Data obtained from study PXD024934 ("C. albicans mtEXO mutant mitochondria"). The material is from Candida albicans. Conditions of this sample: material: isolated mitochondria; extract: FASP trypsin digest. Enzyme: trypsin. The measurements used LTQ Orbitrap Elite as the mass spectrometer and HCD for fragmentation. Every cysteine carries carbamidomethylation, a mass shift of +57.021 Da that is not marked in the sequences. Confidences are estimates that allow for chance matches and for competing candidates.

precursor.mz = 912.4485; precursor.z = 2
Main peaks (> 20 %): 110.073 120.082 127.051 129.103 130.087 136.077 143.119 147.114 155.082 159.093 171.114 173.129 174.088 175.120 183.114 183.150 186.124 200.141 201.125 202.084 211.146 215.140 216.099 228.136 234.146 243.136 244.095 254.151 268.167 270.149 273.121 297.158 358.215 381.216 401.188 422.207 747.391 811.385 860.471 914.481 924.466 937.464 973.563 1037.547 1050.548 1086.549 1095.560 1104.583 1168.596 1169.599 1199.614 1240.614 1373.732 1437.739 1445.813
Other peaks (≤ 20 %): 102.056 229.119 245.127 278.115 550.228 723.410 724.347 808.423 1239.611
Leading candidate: NSANPTAMILSSAM(+15.99)MLR
How sure: 0.55
Other contenders: NSANPTAMILSSAMM(+15.99)LR [0.45]
From protein: Isocitrate dehydrogenase [NAD] subunit 1, mitochondrial (IDH1, A0A1D8PEM5) | Position in protein: 301-317 | Species: Candida albicans
Interpreted peaks, taking the likeliest candidate: 175.12 y1, 724.35 y6, 811.39 y7, 924.47 y8, 1037.55 y9, 1168.60 y10, 1437.74 y13, 202.08 b2, 273.12 b3, 747.39 y7-CH4SO, 860.47 y8-CH4SO, 1373.73 y13-CH4SO, 1240.61 b13-H2O, 174.09 a2, 245.13 a3, 401.19 internal PTAM, 1169.60 y10 isotope